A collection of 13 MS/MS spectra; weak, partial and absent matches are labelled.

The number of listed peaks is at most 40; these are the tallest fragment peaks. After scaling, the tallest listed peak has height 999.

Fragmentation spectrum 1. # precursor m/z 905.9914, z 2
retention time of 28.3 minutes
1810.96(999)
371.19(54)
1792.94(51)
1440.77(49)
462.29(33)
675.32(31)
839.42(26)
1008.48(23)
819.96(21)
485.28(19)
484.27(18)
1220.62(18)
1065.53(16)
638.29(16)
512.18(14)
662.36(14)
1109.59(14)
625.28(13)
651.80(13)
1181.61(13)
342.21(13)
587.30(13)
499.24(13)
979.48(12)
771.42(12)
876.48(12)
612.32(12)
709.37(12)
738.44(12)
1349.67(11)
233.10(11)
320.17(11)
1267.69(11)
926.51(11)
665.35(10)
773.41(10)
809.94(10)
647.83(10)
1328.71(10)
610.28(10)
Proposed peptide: GDVVLQSDH[Carbamidomethyl]VIETLTK (prob. 0.30); alternatively GDVVLQSD[Carbamidomethyl]HVIETLTK (prob. 0.05)
The site of the modification is ambiguous.
Explained peaks (first sequence): 462.29 y4, 1440.77 y12, 819.96 y14++, 371.19 b4, 484.27 b5, 1008.48 b9, 1220.62 b11, 1349.67 b12, 1181.61 y10-H2O, 773.41 b14-H2O++, 1810.96 prec

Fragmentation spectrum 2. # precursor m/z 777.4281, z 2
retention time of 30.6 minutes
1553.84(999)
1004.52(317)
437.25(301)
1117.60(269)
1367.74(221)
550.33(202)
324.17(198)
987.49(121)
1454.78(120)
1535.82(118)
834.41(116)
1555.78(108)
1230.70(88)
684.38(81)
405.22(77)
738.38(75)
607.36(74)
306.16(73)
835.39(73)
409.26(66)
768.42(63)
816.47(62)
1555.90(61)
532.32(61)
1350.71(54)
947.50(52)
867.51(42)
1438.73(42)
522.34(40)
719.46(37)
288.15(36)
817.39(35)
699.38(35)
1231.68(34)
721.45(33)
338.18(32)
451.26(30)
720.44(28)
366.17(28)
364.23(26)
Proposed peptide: VSHLLGINVTDFT[Dehydrated]R (prob. 0.60)
Explained peaks: 405.22 y3, 834.41 y7, 947.50 y8, 1004.52 y9, 1117.60 y10, 1230.70 y11, 1367.74 y12, 684.38 y12++, 1454.78 y13, 324.17 b3, 437.25 b4, 550.33 b5, 607.36 b6, 720.44 b7, 817.39 y7-NH3, 987.49 y9-NH3, 1350.71 y12-NH3, 306.16 b3-H2O, 532.32 b5-H2O, 816.47 b8-H2O, 409.26 a4, 522.34 a5, 768.42 prec-H2O++, 1553.84 prec, 338.18 internal SHL, 364.23 internal HLL, 451.26 internal SHLL

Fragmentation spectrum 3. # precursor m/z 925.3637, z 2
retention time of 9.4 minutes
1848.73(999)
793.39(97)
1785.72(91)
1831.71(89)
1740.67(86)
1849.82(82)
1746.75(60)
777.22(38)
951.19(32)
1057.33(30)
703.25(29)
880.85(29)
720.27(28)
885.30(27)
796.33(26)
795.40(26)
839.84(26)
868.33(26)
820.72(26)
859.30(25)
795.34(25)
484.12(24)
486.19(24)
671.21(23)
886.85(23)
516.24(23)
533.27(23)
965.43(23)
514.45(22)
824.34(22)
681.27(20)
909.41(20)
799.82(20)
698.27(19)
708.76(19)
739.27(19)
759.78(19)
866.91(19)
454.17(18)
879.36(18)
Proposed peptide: MGGGGTM[Dioxidation]NM[Oxidation]GDPYGSGGQK (prob. 0.15); alternatively M[Oxidation]GGGGTM[Dioxidation]NMGDPYGSGGQK (prob. 0.10); alternatively M[Oxidation]GGGGTMNM[Dioxidation]GDPYGSGGQK (prob. 0.10)
The site of the modification is ambiguous.
Explained peaks (first sequence): 533.27 y6, 793.39 y8, 965.43 y10, 885.30 b9, 1057.33 b11, 516.24 y6-NH3

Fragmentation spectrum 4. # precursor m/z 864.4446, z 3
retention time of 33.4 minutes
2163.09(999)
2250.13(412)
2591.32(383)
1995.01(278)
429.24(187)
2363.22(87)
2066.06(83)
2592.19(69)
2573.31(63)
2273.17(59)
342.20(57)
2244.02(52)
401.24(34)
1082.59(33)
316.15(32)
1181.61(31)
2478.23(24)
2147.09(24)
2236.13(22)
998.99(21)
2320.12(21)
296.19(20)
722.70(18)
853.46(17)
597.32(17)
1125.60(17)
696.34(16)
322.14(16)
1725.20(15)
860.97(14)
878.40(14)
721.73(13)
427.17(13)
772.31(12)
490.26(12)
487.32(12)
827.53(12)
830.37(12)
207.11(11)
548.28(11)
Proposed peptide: IDISPAPENPH[Carbamidomethyl]YC[Carbamidomethyl]LTPELLQVK (prob. 0.25); alternatively IDISPAPE[Carbamidomethyl]NPHYC[Carbamidomethyl]LTPELLQVK (prob. 0.10)
The site of the modification is ambiguous.
Explained peaks (first sequence): 487.32 y4, 1995.01 y16, 2066.06 y17, 2163.09 y18, 2250.13 y19, 2363.22 y20, 2478.23 y21, 342.20 b3, 429.24 b4, 597.32 b6, 696.34 b12++, 2591.32 prec, 316.15 internal DIS

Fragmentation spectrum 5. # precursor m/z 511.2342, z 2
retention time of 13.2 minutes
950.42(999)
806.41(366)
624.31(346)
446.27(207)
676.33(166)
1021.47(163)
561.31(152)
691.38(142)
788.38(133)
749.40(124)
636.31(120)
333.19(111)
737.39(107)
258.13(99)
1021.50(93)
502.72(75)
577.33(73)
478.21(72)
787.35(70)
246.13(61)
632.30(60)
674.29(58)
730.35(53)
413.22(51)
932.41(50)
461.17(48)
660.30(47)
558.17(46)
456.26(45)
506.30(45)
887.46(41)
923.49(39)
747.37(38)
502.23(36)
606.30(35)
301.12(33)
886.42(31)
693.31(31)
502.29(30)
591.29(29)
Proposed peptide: AQ[Ammonia-loss]YDDIASR (prob. 0.70)
Explained peaks: 333.19 y3, 446.27 y4, 561.31 y5, 676.33 y6, 950.42 y8, 461.17 b4, 932.41 y8-H2O, 502.23 prec-H2O++, 502.72 prec-NH3++

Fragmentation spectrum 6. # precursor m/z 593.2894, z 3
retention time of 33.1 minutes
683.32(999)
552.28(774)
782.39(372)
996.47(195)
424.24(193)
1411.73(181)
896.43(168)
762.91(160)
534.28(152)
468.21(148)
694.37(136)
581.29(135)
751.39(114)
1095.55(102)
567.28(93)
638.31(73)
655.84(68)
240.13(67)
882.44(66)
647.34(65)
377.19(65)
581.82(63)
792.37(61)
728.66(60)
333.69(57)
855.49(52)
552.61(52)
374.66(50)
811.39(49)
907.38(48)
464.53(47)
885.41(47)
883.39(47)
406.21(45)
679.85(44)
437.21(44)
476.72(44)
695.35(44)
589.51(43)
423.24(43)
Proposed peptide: LC[Carbamidomethyl]H[Carbamidomethyl]LLGMNVMEFTR (prob. 0.55); alternatively [Carbamidomethyl]-LC[Carbamidomethyl]HLLGMNVMEFTR (prob. 0.20)
The site of the modification is ambiguous.
Explained peaks (first sequence): 423.24 y3, 552.28 y4, 683.32 y5, 782.39 y6, 896.43 y7, 655.84 y11++, 468.21 b3, 581.29 b4, 694.37 b5, 751.39 b6, 882.44 b7, 996.47 b8, 1095.55 b9, 406.21 y3-NH3

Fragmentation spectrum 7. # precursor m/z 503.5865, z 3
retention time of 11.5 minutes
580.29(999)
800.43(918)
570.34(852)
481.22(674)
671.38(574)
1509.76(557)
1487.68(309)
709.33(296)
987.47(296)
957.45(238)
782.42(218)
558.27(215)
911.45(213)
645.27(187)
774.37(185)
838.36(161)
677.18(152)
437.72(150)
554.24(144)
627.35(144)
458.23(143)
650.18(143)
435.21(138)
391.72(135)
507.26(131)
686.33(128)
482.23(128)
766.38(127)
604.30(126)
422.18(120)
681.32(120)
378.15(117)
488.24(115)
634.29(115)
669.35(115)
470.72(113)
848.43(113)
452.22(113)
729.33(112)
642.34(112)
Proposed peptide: HQSQVEETAT[Dehydrated]LQR (prob. 0.35)
Explained peaks: 570.34 y5, 671.38 y6, 800.43 y7, 481.22 b4, 580.29 b5, 709.33 b6, 838.36 b7, 782.42 y7-H2O, 911.45 y8-H2O

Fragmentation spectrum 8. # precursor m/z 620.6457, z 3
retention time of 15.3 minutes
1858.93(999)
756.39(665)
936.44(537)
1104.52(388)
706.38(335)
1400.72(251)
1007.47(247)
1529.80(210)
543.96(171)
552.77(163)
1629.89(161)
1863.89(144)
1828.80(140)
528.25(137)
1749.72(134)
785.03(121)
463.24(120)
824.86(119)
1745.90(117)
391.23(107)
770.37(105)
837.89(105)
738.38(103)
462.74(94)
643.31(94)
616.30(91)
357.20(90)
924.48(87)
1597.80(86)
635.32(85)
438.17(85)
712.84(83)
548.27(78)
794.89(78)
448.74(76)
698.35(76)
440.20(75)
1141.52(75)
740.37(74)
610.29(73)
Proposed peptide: GKKPTEDPAN[Deamidated]DTVDFPK (prob. 0.85)
Explained peaks: 391.23 y3, 706.38 y6, 936.44 y8, 1007.47 y9, 1104.52 y10, 552.77 y10++, 610.29 y11++, 837.89 y15++, 756.39 b7, 924.48 b9, 462.74 b9++, 738.38 b7-H2O

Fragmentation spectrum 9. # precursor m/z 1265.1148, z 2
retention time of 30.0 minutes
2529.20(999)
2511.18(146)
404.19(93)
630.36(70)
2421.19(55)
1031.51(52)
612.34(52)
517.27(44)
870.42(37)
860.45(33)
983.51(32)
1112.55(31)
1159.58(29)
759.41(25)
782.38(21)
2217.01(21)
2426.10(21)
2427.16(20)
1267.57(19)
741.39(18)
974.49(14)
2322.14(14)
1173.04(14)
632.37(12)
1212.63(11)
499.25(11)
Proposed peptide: IAQLE[Carbamidomethyl]EELEEEQGNTELINDR (prob. 0.55); alternatively [Carbamidomethyl]-IAQLEEELEEEQGNTELINDR (prob. 0.10)
The site of the modification is ambiguous.
Explained peaks (first sequence): 404.19 y3, 517.27 y4, 630.36 y5, 759.41 y6, 860.45 y7, 974.49 y8, 1031.51 y9, 1159.58 y10, 2217.01 y18, 1173.04 y19++, 612.34 b5, 741.39 b6, 870.42 b7, 983.51 b8, 1112.55 b9, 2529.20 prec, 499.25 internal AQLE[Carbamidomethyl]

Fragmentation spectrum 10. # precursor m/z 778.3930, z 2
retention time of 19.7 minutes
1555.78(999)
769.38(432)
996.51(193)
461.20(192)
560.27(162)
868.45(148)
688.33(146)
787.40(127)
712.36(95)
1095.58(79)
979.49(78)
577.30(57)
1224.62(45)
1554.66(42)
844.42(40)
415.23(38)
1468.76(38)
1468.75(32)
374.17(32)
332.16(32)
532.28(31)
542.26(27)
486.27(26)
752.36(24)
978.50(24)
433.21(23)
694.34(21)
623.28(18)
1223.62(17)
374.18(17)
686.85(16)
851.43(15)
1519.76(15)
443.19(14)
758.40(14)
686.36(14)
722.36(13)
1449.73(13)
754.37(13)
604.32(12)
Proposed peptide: SPFEVQVS[Dehydrated]PEAGAQK (prob. 0.50); alternatively SPFEVQVSPE[Dehydrated]AGAQK (prob. 0.35)
The site of the modification is ambiguous.
Explained peaks (first sequence): 769.38 y8, 868.45 y9, 996.51 y10, 1095.58 y11, 1224.62 y12, 686.36 y13++, 1468.75 y14, 332.16 b3, 461.20 b4, 560.27 b5, 688.33 b6, 787.40 b7, 752.36 y8-NH3, 851.43 y9-NH3, 978.50 y10-H2O, 979.49 y10-NH3, 443.19 b4-H2O, 542.26 b5-H2O, 433.21 a4, 532.28 a5, 1555.78 prec

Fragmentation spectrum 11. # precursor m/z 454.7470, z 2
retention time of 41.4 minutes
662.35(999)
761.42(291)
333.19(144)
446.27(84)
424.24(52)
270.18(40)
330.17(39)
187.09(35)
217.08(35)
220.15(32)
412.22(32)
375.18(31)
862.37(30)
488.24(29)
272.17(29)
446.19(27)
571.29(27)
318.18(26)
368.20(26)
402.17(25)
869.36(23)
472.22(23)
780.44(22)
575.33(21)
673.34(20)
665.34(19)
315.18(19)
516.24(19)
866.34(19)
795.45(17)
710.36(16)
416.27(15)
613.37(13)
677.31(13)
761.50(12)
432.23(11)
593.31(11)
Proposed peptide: FVSELWK (prob. 0.50)
Explained peaks: 333.19 y2, 446.27 y3, 662.35 y5, 761.42 y6, 315.18 y2-H2O, 330.17 internal SEL, 516.24 internal SELW

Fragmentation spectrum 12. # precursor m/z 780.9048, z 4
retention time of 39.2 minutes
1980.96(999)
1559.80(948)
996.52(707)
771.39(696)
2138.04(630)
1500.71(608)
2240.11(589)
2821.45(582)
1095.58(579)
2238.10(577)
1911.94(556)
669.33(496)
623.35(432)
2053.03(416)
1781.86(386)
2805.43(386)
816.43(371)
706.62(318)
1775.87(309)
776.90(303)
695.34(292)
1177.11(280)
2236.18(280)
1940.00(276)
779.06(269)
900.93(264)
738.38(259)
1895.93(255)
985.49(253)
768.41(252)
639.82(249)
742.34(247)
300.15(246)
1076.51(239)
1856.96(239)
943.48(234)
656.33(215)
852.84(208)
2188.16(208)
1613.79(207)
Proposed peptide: EGIPWKH[Carbamidomethyl]IDYFNNQIIVDLVEQQHK (prob. 0.20); alternatively EGIPWK[Carbamidomethyl]HIDYFNNQIIVDLVEQQHK (prob. 0.10)
The site of the modification is ambiguous.
Explained peaks (first sequence): 669.33 y5, 768.41 y6, 996.52 y8, 1095.58 y9, 2821.45 y22, 300.15 b3, 2240.11 b18, 1177.11 b19++, 639.82 b10-H2O++, 1781.86 b14-H2O, 1895.93 b15-NH3

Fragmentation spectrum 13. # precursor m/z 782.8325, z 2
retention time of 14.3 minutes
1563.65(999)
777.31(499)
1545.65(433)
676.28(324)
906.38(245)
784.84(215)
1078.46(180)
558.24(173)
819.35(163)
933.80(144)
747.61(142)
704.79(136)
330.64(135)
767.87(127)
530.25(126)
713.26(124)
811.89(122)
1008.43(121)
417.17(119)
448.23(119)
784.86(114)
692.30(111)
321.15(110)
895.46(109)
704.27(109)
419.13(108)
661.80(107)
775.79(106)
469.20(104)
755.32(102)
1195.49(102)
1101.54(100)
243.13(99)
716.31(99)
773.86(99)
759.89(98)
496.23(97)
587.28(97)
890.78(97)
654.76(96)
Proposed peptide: ELEDATETADAM[Oxidation]N[Ammonia-loss]R (prob. 0.35)
Explained peaks: 676.28 y6, 777.31 y7, 906.38 y8, 1078.46 y10, 558.24 b5, 469.20 b4-H2O, 530.25 a5

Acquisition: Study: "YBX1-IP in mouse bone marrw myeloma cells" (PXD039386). This sample is of Mus musculus origin. Sample details: material: bone marrow myeloma cells; treatment: immunoprecipitation with anti-YBX1 antibody; extract: YBX1 immunoprecipitate, in-gel trypsin digest. Protease: trypsin. The mass spectrometer used was Q Exactive HF, with CID as the fragmentation method.